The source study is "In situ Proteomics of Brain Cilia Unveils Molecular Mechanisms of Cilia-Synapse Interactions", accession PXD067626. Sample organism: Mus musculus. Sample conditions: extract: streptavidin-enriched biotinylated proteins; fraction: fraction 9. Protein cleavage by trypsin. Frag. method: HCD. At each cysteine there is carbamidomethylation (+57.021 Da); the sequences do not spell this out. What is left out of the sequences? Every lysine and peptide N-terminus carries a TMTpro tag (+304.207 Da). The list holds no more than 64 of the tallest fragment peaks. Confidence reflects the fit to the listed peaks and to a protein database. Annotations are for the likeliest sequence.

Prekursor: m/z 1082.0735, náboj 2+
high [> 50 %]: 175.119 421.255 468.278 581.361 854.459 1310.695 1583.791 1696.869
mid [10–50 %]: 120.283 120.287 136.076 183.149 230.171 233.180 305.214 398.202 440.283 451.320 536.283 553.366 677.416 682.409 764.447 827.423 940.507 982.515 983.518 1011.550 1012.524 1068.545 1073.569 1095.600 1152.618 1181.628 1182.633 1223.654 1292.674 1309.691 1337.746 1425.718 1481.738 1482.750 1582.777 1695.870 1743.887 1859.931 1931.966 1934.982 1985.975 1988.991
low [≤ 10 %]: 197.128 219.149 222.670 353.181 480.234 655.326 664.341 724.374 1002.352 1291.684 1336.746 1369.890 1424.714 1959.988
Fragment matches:
175.12 y1 +R
421.26 y3 +FV
536.28 y4 +D
664.34 y5 +Q
1068.55 y9
1181.63 y10 +L
1309.69 y11 +Q
1424.71 y12 +D
1481.74 y13 +G
1582.78 y14 +T
1695.87 y15 +I
468.28 b1 +Y
581.36 b2 +I
682.41 b3 +T
854.46 b5 +GD
982.52 b6 +Q
1095.60 b7 +L
1152.62 b8 +G
1223.65 b9 +A
1336.75 b10 +L
1291.68 y11-H2O
440.28 a1
553.37 a2
1073.57 precursor-NH3++
136.08 Imm-Y
305.21 intact tag
1425.72 y12 isotope
Ranking: {"YITGDQLGALYQDFVR": "secure"}
Modifications: only the fixed ones | Calculated monoisotopic mass: 2162.1333 Da | Precursor mass error: -0.4 ppm | Share of listed intensity explained: 48% | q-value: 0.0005 | Protein match: Gamma-enolase (Eno2, P17183) | Residues: 270-285 | Observed mass: 2162.132 Da | Stretches of unproven order: F14-V15